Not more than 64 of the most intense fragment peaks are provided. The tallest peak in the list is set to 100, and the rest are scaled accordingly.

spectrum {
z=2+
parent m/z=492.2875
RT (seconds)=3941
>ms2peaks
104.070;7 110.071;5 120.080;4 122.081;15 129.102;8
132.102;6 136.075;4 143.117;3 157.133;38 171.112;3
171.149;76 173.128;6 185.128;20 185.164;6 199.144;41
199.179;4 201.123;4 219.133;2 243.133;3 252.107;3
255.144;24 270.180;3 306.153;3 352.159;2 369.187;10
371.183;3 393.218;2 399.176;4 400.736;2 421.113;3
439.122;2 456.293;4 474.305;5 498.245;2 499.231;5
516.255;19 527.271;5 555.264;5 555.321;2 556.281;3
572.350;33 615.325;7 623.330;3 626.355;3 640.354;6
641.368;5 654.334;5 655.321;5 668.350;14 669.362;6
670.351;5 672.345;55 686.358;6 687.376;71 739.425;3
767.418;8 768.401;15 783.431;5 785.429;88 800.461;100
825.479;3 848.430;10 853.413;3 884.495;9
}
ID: VVLGVFNHV
Reliability: almost certain, 99%
Modified residues: none
Molecular formula: C47H74N12O11
Calculated mass: 982.5600 Da
Precursor error: +0.5 ppm
Explained intensity: 46%
Bond coverage: 7 of 8
Order not shown by the fragments: H8-V9
What each peak is: 110.071: Imm-H; 120.080: Imm-F; 143.117: internal LG-CO; 171.112: internal LG; 171.149: a2; 199.144: b2; 252.107: internal NH; 255.144: y2; 270.180: internal VLG; 352.159: y3-NH3; 369.187: y3; 393.218: y7^2; 399.176: internal FNH; 498.245: y4-H2O; 499.231: y4-NH3; 516.255: y4; 615.325: y5; 655.321: y6-NH3; 672.345: y6; 768.401: y7-NH3; 785.429: y7; 884.495: y8

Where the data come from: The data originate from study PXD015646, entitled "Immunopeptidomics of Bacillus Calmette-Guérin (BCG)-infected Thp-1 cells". Sample details: organism: Homo sapiens infected with Mycobacterium bovis BCG; strain: THP-1; material: macrophage-like cells (PMA-differentiated); treatment: infection with BCG-GFP; extract: HLA class I-bound peptides (W6/32 immunoprecipitation); fraction: pooled odd HPLC fractions. Note that the peptides were measured with no protease digestion. Which instrument? Orbitrap Fusion Lumos.